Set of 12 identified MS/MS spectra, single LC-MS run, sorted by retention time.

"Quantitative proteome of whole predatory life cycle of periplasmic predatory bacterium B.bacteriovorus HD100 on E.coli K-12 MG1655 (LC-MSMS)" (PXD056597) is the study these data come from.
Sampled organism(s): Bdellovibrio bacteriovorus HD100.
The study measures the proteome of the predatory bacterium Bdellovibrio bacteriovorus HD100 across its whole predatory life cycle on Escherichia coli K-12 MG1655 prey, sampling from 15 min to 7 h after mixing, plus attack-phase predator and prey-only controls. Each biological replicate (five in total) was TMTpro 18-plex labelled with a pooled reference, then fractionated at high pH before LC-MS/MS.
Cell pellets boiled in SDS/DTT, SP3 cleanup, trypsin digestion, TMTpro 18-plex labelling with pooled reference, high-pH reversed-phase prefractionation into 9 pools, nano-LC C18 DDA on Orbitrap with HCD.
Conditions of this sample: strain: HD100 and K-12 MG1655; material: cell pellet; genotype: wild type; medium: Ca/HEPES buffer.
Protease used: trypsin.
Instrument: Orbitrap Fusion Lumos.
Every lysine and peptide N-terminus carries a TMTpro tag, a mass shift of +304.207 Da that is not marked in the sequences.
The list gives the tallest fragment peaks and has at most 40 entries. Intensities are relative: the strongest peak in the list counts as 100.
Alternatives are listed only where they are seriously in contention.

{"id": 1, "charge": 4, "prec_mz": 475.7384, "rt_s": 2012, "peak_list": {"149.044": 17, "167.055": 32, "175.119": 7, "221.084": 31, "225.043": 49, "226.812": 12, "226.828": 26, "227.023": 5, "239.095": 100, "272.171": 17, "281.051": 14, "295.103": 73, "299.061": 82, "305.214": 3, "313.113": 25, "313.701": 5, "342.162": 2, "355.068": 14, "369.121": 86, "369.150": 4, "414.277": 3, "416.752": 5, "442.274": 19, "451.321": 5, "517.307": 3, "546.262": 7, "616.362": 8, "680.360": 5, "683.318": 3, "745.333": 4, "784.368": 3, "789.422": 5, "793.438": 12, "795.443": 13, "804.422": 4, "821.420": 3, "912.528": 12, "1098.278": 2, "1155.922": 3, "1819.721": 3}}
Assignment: HLAMETETHQQDR 90%
Elemental formula: C72[13C]7H127N23[15N]2O27S
Protein: MCP chemotaxis protein (MCP, Q6MKA3)
What each peak is:
ion	m/z
y1	175.119
cleaved tag	305.214
b3++	313.701
y5++	342.162
a1	414.277
b1	442.274
y4	546.262
y5	683.318
y6	784.368

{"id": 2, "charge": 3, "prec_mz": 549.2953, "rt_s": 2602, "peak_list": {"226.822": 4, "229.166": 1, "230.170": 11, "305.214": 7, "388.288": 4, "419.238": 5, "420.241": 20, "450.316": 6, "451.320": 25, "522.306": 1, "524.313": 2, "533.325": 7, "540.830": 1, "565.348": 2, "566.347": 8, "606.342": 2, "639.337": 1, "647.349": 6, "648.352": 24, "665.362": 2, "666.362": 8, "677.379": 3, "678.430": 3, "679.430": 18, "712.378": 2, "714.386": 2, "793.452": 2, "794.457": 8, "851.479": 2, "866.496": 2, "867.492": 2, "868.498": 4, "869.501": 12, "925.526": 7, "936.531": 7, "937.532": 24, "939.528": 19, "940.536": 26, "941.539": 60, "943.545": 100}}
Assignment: ATEAMSADNK 85%
Elemental formula: C56[13C]14H118N14[15N]4O24S
Protein: HTH cro/C1-type domain-containing protein (Bd1885, Q6MLW8)
What each peak is:
ion	m/z
cleaved tag	305.214
y1	451.320
b3	606.342
b4	677.379

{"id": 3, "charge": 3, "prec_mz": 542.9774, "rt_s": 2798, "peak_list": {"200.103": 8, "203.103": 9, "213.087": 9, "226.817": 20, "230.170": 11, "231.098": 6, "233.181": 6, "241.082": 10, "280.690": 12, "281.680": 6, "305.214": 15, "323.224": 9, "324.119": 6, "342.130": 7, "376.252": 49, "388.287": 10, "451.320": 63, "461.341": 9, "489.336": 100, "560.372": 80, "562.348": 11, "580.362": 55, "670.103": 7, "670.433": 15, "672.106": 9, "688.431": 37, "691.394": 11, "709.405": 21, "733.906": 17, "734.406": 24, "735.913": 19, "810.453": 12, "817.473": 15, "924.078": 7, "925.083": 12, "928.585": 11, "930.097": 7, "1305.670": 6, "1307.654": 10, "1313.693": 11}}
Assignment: AIAQETEEK 99%
Elemental formula: C58[13C]14H121N13[15N]4O24
Protein: Methyl-accepting transducer domain-containing protein (B9G79_17005, A0A1Z3NCH8)
What each peak is:
ion	m/z
int AQ	200.103
int ET-CO	203.103
int ET-H2O	213.087
int ET	231.098
y2-H2O++	281.680
cleaved tag	305.214
b1	376.252
y1	451.320
a2	461.341
b2	489.336
b3	560.372
y2-H2O	562.348
y2	580.362
b4	688.431
y3-H2O	691.394
y3	709.405
y4	810.453
b5	817.473

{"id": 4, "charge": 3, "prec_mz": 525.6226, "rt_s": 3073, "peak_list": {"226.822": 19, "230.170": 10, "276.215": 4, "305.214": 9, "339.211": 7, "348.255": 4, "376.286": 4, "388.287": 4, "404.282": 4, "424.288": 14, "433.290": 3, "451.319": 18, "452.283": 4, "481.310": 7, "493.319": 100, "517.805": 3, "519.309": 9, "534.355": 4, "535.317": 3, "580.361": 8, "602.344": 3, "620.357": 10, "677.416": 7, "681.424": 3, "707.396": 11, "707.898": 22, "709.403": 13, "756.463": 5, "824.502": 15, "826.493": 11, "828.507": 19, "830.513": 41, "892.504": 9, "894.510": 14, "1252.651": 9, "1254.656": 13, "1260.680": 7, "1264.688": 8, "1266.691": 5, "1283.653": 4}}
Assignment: VDTYDPEK 99%
Elemental formula: C58[13C]14H113N11[15N]4O23
Protein: TonB-dependent receptor (Bd1572, Q6MMQ4)
What each peak is:
ion	m/z
cleaved tag	305.214
y3++	339.211
a1	376.286
b1	404.282
y1	451.319
b2	519.309
y2	580.361
b3-H2O	602.344
b3	620.357
y3	677.416

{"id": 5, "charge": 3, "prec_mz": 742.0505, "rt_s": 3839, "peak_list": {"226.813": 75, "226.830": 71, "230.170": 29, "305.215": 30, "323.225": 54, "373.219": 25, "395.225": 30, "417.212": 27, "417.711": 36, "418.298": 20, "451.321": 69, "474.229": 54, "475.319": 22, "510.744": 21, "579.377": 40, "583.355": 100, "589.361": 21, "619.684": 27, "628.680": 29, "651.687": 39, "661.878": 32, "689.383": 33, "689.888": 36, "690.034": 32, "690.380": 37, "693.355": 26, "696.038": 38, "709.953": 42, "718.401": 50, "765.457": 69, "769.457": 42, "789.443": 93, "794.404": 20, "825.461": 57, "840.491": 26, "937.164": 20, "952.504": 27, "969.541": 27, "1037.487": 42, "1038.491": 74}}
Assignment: IGNEAYSSEEASVPLPTR 99%
Elemental formula: C90[13C]7H155N23[15N]2O34
Protein: Putative adenylate cyclase (cyaA10, Q6MJU7)
What each peak is:
ion	m/z
cleaved tag	305.215
y3	373.219
b1	418.298
b2	475.319
y5	583.355
b3	589.361
b4	718.401
y7	769.457
b5	789.443
y8	840.491
b6	952.504
y9	969.541

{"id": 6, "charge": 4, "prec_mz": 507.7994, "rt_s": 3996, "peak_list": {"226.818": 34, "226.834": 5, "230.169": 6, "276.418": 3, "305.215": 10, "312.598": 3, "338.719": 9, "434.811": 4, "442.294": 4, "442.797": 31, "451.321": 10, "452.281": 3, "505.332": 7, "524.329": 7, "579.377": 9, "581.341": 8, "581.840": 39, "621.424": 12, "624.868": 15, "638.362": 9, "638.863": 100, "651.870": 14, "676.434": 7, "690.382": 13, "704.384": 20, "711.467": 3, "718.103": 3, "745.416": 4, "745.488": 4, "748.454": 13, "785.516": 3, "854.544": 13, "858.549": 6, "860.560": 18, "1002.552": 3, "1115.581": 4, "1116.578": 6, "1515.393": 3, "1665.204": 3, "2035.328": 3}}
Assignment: FKYDNMIGK 99%
Elemental formula: C75[13C]21H153N15[15N]6O23S
Protein: Nitrogen fixation specific regulatory protein NifA (nifA, Q6MRD2)
What each peak is:
ion	m/z
cleaved tag	305.215
b2++	442.797
y1	451.321
b1	452.281
b3++	524.329
b4++	581.840
y3	621.424
b5++	638.863
b6++	704.384

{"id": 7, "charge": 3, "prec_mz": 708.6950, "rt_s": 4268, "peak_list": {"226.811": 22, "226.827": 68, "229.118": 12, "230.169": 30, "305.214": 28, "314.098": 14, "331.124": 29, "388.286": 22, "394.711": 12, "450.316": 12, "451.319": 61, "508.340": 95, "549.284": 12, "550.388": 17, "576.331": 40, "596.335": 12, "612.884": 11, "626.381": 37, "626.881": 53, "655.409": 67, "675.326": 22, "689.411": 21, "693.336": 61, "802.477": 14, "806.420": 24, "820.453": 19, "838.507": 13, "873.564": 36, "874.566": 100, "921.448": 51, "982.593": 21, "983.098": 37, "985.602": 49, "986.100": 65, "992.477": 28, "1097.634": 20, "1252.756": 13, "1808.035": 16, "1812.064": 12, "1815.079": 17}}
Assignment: EDGSIDASQDFFGK 99%
Elemental formula: C81[13C]14H144N18[15N]4O32
Protein: Asparagine--tRNA ligase (asnS, Q6MP15)
What each peak is:
ion	m/z
cleaved tag	305.214
int SQD	331.124
y1	451.319
y2	508.340
b2	549.284
y3	655.409
b4-H2O	675.326
b4	693.336
y4	802.477
b5	806.420
b6	921.448
b7	992.477

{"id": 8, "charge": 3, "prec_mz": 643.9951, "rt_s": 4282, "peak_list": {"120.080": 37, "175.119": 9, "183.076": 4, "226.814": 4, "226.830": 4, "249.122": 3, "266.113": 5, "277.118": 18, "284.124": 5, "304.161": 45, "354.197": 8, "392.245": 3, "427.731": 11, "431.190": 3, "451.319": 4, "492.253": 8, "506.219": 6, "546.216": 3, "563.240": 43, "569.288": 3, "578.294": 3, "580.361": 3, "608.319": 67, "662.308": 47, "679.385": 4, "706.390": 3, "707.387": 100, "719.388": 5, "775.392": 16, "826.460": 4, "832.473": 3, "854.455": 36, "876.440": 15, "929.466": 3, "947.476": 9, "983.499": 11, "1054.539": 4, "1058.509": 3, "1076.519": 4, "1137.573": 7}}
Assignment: STDVFEATLVGSDER 99%
Elemental formula: C76[13C]7H133N19[15N]2O31
Protein: Probable periplasmic serine endoprotease DegP-like (algY, Q6MJH7)
What each peak is:
ion	m/z
immonium F	120.080
y1	175.119
int FE-CO	249.122
int FE	277.118
y2	304.161
b1	392.245
y4	506.219
y5-NH3	546.216
y5	563.240
b3	608.319
y6	662.308
b4	707.387
y7	775.392
a5	826.460
b5	854.455
y8	876.440
y9-H2O	929.466
y9	947.476
b6	983.499
b7	1054.539
y10-H2O	1058.509
y10	1076.519
b8-H2O	1137.573

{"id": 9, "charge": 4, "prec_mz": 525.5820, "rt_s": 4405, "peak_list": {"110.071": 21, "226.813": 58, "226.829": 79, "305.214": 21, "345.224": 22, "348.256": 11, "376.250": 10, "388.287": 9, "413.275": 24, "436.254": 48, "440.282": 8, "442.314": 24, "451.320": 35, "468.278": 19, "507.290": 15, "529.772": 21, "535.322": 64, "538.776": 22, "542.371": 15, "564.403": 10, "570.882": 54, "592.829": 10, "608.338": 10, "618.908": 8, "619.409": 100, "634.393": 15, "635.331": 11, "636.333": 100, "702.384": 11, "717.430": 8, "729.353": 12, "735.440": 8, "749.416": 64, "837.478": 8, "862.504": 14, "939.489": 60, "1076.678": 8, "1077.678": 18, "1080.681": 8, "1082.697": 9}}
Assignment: AMEILPGSLKK 99%
Elemental formula: C77[13C]21H170N16[15N]6O24S
Protein: Predicted Zn-dependent protease (Bd0699, Q6MPY9)
What each peak is:
ion	m/z
cleaved tag	305.214
a1	348.256
b1	376.250
y6+++	413.275
y2++	442.314
y1	451.320
b2	507.290
y4++	542.371
y5++	570.882
a3	608.338
y6++	619.409
b3	636.333
b4	749.416
b5	862.504

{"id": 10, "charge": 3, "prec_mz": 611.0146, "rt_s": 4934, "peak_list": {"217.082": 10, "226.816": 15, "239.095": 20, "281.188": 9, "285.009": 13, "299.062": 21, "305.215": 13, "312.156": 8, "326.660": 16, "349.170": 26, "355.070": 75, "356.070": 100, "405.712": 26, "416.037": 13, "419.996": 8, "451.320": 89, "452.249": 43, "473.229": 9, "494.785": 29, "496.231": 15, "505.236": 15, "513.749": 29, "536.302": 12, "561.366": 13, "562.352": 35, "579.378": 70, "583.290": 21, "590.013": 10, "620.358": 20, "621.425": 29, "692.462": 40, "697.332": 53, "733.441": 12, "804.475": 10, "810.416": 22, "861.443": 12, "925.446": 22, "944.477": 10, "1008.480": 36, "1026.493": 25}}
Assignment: M(ox)MNLDTLLQK 95%
Elemental formula: C67[13C]14H141N15[15N]4O23S2
Protein: 2-oxoadipate dioxygenase/decarboxylase (Bd2420, Q6MKH3)
What each peak is:
ion	m/z
int DT	217.082
cleaved tag	305.215
y1	451.320
b1	452.249
y2-H2O	561.366
y2-NH3	562.352
y2	579.378
b2	583.290
y3	692.462
b3	697.332
b4	810.416
b5-CH4SO	861.443
b5	925.446
b6-H2O	1008.480
b6	1026.493

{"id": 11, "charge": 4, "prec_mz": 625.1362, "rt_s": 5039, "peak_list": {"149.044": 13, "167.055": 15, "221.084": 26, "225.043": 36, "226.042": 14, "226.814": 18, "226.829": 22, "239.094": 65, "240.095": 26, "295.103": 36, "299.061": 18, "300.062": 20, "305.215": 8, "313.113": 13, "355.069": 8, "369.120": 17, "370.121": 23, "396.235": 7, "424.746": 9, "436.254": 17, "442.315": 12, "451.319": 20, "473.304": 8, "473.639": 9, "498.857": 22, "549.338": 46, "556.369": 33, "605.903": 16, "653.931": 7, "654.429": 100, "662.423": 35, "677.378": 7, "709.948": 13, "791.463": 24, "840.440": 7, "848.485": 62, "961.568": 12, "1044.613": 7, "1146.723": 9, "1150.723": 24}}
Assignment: MLIEGLTQPVDLKK 99%
Elemental formula: C95[13C]21H200N20[15N]6O30S
Protein: Probable membrane protein (Bd0482, Q6MQI4)
What each peak is:
ion	m/z
cleaved tag	305.215
b1	436.254
y2++	442.315
y1	451.319
y3++	498.857
b2	549.338
y4++	556.369
y5++	605.903
y6++	654.429
b3	662.423
y7-NH3++	709.948
b4	791.463
b5	848.485
b6	961.568
b7-H2O	1044.613

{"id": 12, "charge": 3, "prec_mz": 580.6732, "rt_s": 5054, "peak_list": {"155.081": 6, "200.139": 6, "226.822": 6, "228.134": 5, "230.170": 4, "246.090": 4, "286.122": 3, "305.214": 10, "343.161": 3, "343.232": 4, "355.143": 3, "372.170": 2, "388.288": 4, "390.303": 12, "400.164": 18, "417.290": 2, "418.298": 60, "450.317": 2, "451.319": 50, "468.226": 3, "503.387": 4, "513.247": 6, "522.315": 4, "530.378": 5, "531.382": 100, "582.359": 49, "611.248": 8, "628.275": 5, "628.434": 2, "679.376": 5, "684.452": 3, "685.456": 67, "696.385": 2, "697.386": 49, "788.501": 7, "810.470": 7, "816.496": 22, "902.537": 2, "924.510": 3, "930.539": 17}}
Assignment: ILPGMNLDMK 99%
Elemental formula: C65[13C]14H136N14[15N]4O20S2
Protein: Succinylglutamic semialdehyde dehydrogenase (astD, Q6MRF6)
What each peak is:
ion	m/z
int PG	155.081
int NL-CO	200.139
int NL	228.134
int MN	246.090
int PGM	286.122
cleaved tag	305.214
int NLD	343.161
a1	390.303
int PGMN	400.164
b1	418.298
y1	451.319
a2	503.387
int PGMNL	513.247
b2	531.382
y2	582.359
int PGMNLD	628.275
b3	628.434
y3-H2O	679.376
b4	685.456
y3	697.386
a5	788.501
y4	810.470
b5	816.496
a6	902.537
y5	924.510
b6	930.539